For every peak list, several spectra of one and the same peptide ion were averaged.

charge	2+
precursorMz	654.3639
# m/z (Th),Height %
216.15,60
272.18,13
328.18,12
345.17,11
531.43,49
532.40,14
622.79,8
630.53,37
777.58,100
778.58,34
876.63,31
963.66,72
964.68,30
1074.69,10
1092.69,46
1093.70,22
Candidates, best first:
1. NTESVFVTGLIK - very strong
Modified residues: none | Elemental formula: C59H98N14O19 | Theoretical neutral mass: 1306.7133 Da | Matched intensity: 96% | Stretches of unproven order: N1-T2, T8-K12
Peak labels:
216.15	b2+
328.18	b3-NH3+
345.17	b3+
531.43	y5+
532.40	y5+ M+1
630.53	y6+
777.58	y7+
778.58	y7+ M+1
876.63	y8+
963.66	y9+
964.68	y9+ M+1
1074.69	y10-H2O+
1092.69	y10+
1093.70	y10+ M+1

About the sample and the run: Sample: Zea mays. The technique used to fragment the peptides was HCD. The fragment scans are low resolution (about ±0.5 m/z).